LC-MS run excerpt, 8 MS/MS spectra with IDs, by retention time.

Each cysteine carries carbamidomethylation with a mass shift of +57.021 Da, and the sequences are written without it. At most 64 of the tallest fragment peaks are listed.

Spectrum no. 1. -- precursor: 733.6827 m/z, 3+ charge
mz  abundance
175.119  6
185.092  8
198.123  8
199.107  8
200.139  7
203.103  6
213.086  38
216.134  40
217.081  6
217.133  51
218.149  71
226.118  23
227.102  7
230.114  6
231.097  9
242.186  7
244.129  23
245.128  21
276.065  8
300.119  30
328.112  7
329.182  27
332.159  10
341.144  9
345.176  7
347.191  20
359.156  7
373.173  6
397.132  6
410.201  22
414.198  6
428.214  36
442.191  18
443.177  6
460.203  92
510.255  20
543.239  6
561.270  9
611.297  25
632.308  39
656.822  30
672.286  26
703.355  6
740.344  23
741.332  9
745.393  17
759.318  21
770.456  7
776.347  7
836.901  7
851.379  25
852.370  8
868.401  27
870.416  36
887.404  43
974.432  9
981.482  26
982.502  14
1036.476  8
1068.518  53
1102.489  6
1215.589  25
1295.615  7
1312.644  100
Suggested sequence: KDTDPDSKPFSLQETYEAK
Certainty: very high
Modifications: none
Theoretical neutral mass: 2198.0379 Da
Mass error: -5.3 ppm
Matched intensity: 82%
Assignments:
1312.644	y11+
460.203	b4+
218.149	y2+
1068.518	y9+
217.133	int PF-CO
887.404	b8+
216.134	a2+
213.086	int DP
428.214	int PDSK
870.416	y15++
300.119	int PDS
656.822	y11++
329.182	y3-H2O+
868.401	y7+
981.482	y8+
672.286	b6+
851.379	y7-NH3+
1215.589	y10+
611.297	y5+
226.118	b2-H2O+
244.129	b2+
740.344	y6+
245.128	int PF
759.318	b7+
347.191	y3+
510.255	y4+
442.191	b4-H2O+
332.159	int PFS
231.097	int ET
341.144	int QET-H2O
185.092	int DP-CO
345.176	b3+
359.156	int QET
200.139	y2-H2O+
1295.615	y11-NH3+
328.112	int DPD
227.102	b2-NH3+
203.103	int ET-CO
217.081	int DT
443.177	b4-NH3+

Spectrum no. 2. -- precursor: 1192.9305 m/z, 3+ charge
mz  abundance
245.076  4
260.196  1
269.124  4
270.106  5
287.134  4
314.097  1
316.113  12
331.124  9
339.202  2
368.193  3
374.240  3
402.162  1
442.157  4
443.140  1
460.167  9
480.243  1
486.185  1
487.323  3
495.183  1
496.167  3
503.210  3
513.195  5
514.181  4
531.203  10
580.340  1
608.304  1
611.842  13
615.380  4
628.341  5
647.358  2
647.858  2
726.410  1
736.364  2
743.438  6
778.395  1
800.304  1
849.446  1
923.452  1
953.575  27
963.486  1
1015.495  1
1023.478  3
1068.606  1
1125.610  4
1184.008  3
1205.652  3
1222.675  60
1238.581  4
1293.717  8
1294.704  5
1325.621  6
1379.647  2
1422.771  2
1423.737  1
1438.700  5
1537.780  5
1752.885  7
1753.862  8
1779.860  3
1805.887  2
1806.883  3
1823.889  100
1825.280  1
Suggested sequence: [Acetyl]-HWVVFKETTLSYYKSQDEAPGDPIQQLNLK
Certainty: high
Modifications: acetylation on the N-terminus
Theoretical neutral mass: 3575.7936 Da
Mass error: -6.7 ppm
Matched intensity: 48%
Species: Homo sapiens
Assignments:
1222.675	y11+
953.575	y8+
611.842	y11++
316.113	int DEA
460.167	int SQDE
331.124	int SQD
1293.717	y12+
1752.885	y16+
743.438	y6+
1537.780	y14+
270.106	int PGD
615.380	y5+
1125.610	y10+
1205.652	y11-NH3+
374.240	y3+
487.323	y4+
339.202	int PIQ
1422.771	y13+
647.858	y12++ 13C
647.358	y12++
726.410	y6-NH3+
1068.606	y9+
480.243	int PGDPI
580.340	int PIQQL
260.196	y2+
608.304	int PGDPIQ

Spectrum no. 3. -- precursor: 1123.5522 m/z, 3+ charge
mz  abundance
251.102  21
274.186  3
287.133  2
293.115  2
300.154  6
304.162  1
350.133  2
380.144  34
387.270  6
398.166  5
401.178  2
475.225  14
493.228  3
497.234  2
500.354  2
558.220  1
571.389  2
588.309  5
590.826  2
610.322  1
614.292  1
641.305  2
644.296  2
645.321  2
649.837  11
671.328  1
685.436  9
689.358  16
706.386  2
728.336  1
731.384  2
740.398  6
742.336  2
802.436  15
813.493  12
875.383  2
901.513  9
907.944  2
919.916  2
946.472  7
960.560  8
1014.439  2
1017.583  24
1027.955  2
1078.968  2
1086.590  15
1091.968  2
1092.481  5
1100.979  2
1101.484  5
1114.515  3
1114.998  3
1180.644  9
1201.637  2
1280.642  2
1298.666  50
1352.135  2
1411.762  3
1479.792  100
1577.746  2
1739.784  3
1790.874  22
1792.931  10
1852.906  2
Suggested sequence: EQEMATVASSSSLEKSYELPDGQVITIGNER
Certainty: high
Modifications: none
Theoretical neutral mass: 3367.6089 Da
Mass error: +7.7 ppm
Matched intensity: 43%
Species: Homo sapiens
Assignments:
1298.666	y12+
380.144	int SYE
1790.874	y16+
689.358	y6+
802.436	y7+
1086.590	y10+
475.225	y4+
649.837	y12++
901.513	y8+
398.166	int PDGQ
588.309	y5+
493.228	int SYEL
1411.762	y13+
497.234	int PDGQV
706.386	y13++
1280.642	y12-H2O+
1201.637	y11+
287.133	y2-NH3+
401.178	y3-NH3+
610.322	int PDGQVI
304.162	y2+

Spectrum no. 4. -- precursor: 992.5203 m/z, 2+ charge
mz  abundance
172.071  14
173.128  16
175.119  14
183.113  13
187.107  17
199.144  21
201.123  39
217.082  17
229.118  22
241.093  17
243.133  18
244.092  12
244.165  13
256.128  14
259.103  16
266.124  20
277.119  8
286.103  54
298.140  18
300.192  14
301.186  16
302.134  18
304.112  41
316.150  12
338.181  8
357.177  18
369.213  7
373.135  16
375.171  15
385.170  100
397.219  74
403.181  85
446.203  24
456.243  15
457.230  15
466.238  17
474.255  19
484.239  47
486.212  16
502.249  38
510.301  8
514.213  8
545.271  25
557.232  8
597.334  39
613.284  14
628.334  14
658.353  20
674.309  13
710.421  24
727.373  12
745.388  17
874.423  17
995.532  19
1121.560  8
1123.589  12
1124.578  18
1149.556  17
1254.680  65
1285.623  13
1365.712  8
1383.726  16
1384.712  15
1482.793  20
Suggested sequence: VSDTVVEPYNAVLSIHQL
Certainty: very high
Modifications: none
Theoretical neutral mass: 1983.0313 Da
Mass error: -2.6 ppm
Matched intensity: 70%
Species: Homo sapiens
Assignments:
385.170	b4-H2O+
403.181	b4+
397.219	y3+
1254.680	y11+
286.103	int SDT-H2O
484.239	b5-H2O+
304.112	int SDT
201.123	int TV
597.334	y5+
502.249	b5+
545.271	int PYNAV
710.421	y6+
446.203	int PYNA
229.118	int VE
199.144	int VV
1482.793	y13+
266.124	int HQ
658.353	int PYNAVL
474.255	a5+
298.140	int DTV-H2O
243.133	y2-NH3+
302.134	b3+
217.082	int DT
187.107	b2+
466.238	int SIHQ
1383.726	y12+
173.128	int TV-CO
300.192	int TVV
183.113	int TV-H2O
316.150	int DTV
338.181	int SIH
510.301	y4+
1365.712	y12-H2O+

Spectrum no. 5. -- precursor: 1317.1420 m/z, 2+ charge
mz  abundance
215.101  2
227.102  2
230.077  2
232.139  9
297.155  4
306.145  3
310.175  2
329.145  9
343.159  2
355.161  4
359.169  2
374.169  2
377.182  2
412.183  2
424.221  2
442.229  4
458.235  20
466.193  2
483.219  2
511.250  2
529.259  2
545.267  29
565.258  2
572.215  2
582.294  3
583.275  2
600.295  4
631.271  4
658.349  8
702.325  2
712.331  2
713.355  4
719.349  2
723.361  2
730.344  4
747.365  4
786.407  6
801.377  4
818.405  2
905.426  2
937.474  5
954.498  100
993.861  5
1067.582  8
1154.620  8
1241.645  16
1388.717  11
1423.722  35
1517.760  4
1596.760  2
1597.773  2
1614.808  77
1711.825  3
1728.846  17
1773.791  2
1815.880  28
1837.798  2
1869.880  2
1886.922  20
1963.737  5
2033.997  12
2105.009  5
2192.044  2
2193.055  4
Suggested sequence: VDNLSAFASNPEFSSIPAQISPEGR
Certainty: very high
Modifications: none
Theoretical neutral mass: 2632.2769 Da
Mass error: -2.8 ppm
Matched intensity: 84%
Species: Homo sapiens
Assignments:
954.498	y9+
1614.808	y15+
545.267	y5+
1815.880	y17+
458.235	y4+
1886.922	y18+
1728.846	y16+
1241.645	y12+
2033.997	y19+
1388.717	y13+
329.145	b3+
232.139	y2+
1067.582	y10+
1154.620	y11+
658.349	y6+
786.407	y7+
2105.009	y20+
937.474	y9-NH3+
801.377	b8-NH3+
730.344	b7-NH3+
2193.055	y21+ 13C
1517.760	y14+
747.365	b7+
297.155	int PAQ
600.295	b6+
442.229	b4+
582.294	b6-H2O+
1711.825	y16-NH3+
306.145	int SAF
377.182	int SAFA
583.275	b6-NH3+
227.102	int PE
2192.044	y21+
343.159	int DNL
1597.773	y15-NH3+
529.259	b5+
374.169	int PEF
818.405	b8+
424.221	b4-H2O+
215.101	b2+
511.250	b5-H2O+
1869.880	y18-NH3+
230.077	int DN
905.426	b9+

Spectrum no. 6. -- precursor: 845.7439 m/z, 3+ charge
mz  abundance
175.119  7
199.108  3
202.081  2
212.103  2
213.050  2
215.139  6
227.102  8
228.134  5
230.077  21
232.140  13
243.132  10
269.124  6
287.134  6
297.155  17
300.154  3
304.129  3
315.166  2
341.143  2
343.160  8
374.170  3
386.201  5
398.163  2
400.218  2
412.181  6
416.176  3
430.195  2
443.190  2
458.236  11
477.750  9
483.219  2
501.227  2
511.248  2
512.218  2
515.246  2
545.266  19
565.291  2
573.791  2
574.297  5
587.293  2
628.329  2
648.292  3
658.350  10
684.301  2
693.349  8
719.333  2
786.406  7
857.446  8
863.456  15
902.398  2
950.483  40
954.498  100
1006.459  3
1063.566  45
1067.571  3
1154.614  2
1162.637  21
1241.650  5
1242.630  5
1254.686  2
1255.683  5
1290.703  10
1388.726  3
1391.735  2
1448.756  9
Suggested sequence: DNLSAFASNPEFSSIPAQISPEGR via the M+1 peak
Certainty: high
Modifications: none
Theoretical neutral mass: 2533.2085 Da
Matched intensity: 57%
Species: Homo sapiens
Assignments:
954.498	y9+
230.077	b2+
545.266	y5+
297.155	int PAQ
232.140	y2+
458.236	y4+
658.350	y6+
477.750	y9++
227.102	int PE
857.446	y8+
343.160	b3+
175.119	y1+
786.406	y7+
412.181	b4-H2O+
386.201	int NLSA
228.134	int NL
1241.650	y12+
199.108	int PE-CO
374.170	int PEF
1388.726	y13+
648.292	b6+
1067.571	y10+
483.219	b5-H2O+
719.333	b7+
1154.614	y11+
501.227	b5+
315.166	a3+
202.081	a2+
400.218	int AQIS
213.050	b2-NH3+
430.195	b4+
902.398	b9-H2O+
341.143	int NPE
212.103	int NP

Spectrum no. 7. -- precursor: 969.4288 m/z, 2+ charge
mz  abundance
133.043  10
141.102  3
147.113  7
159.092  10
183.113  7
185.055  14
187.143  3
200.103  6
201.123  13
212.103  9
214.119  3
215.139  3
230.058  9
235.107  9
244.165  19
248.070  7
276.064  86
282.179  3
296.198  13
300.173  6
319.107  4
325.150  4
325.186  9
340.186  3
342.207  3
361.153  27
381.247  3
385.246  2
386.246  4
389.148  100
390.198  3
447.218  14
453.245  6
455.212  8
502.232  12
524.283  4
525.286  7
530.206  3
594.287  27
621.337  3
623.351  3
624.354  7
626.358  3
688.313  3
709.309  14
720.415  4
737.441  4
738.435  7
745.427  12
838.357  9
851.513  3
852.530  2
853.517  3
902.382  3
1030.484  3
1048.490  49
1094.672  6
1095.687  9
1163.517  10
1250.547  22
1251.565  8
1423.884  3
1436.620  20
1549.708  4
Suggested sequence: CDILWSDPLEDFGNEK
Certainty: very high
Modifications: only the fixed ones
Theoretical neutral mass: 1936.8513 Da
Mass error: -4.3 ppm
Matched intensity: 65%
Species: Homo sapiens
Assignments:
389.148	b3+
276.064	b2+
1048.490	y9+
361.153	a3+
594.287	y5+
1250.547	y11+
1436.620	y12+
709.309	y6+
447.218	y4+
502.232	b4+
1163.517	y10+
133.043	a1+
159.092	imm. W
838.357	y7+
455.212	int DPLE
248.070	a2+
147.113	y1+
1549.708	y13+
1030.484	y9-H2O+
688.313	b5+
390.198	y3+
340.186	int PLE

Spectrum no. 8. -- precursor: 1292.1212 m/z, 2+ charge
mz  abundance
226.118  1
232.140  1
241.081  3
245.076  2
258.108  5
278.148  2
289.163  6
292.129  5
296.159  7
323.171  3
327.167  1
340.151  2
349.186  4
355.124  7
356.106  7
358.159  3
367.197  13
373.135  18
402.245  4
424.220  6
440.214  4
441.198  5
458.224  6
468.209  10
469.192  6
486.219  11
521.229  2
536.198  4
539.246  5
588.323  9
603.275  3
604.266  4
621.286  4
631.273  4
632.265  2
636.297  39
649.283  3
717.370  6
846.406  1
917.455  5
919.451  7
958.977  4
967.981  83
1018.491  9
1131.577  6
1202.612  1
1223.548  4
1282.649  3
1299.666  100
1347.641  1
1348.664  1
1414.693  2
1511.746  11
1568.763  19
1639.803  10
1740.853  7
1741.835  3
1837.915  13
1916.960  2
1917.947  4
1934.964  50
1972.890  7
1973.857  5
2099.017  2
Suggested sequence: QEDLYPPTAGPDPALTAEEWLGGR
Certainty: very high
Modifications: none
Theoretical neutral mass: 2582.2289 Da
Mass error: -0.4 ppm
Matched intensity: 83%
Species: Homo sapiens
Assignments:
1299.666	y12+
967.981	y19++
1934.964	y19+
1568.763	y15+
373.135	b3+
367.197	int PPTA
1837.915	y18+
486.219	b4+
1511.746	y14+
468.209	b4-H2O+
1639.803	y16+
588.323	y5+
1018.491	y9+
356.106	b3-NH3+
919.451	y18++
1740.853	y17+
296.159	int PPT
355.124	b3-H2O+
458.224	a4+
717.370	y6+
289.163	y3+
424.220	int PPTAG
469.192	b4-NH3+
1131.577	y10+
258.108	b2+
539.246	int PTAGPD
917.455	y8+
1917.947	y19-NH3+
402.245	y4+
621.286	a5+
631.273	b5-H2O+
958.977	y19-H2O++
241.081	b2-NH3+
649.283	b5+
358.159	int EDL
1282.649	y12-NH3+
245.076	int ED
1916.960	y19-H2O+
1414.693	y13+
278.148	int PPT-H2O
340.151	int EDL-H2O
226.118	int AGP
327.167	int PTAG
846.406	y7+
1202.612	y11+
232.140	y2+

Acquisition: Organism of origin: Homo sapiens. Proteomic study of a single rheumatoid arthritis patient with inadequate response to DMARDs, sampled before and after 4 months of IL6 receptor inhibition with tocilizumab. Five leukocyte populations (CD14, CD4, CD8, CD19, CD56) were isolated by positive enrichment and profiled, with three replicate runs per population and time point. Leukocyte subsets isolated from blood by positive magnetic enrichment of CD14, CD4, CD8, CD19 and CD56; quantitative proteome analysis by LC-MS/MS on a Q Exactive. Peptides were fragmented with HCD.